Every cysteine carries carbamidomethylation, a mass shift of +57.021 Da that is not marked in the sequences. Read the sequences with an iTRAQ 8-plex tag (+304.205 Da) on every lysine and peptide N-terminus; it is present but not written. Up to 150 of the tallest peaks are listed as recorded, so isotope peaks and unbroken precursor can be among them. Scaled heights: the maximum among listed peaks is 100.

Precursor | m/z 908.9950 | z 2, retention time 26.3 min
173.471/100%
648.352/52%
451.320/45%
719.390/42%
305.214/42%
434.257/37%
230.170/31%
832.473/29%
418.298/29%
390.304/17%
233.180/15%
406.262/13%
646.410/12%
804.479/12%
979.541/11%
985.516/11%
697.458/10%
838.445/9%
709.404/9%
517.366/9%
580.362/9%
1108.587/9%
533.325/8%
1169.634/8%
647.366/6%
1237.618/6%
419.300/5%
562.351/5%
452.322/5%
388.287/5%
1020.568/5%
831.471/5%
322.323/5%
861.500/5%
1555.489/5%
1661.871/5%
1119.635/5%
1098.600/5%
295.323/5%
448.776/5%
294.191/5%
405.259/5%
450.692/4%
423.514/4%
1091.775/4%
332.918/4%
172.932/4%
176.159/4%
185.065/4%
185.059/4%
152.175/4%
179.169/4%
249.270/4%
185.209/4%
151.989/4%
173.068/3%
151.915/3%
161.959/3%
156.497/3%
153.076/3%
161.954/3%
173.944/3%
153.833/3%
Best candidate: EVDALFEEEK
Estimated confidence: very high
Modifications: only the fixed ones
Chemical formula: C67[13C]14H129N17[15N]2O27
Precursor error: +2.1 ppm
Explained intensity: 50%
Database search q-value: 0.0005
Observed mass: 1815.975 Da
Ions assigned:
  305.214 intact tag
  406.262 a1
  434.257 b1
  451.320 y1
  452.322 y1 isotope
  533.325 b2
  562.351 y2-H2O
  580.362 y2
  648.352 b3
  709.404 y3
  719.390 b4
  804.479 a5
  832.473 b5
  838.445 y4
  979.541 b6
  985.516 y5
  1098.600 y6
  1108.587 b7
  1169.634 y7
  1237.618 b8

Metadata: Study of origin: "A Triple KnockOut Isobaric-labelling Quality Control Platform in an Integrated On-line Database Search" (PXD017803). The sample is from Saccharomyces cerevisiae. The enzyme used for digestion was trypsin. Spectra were acquired by HCD fragmentation.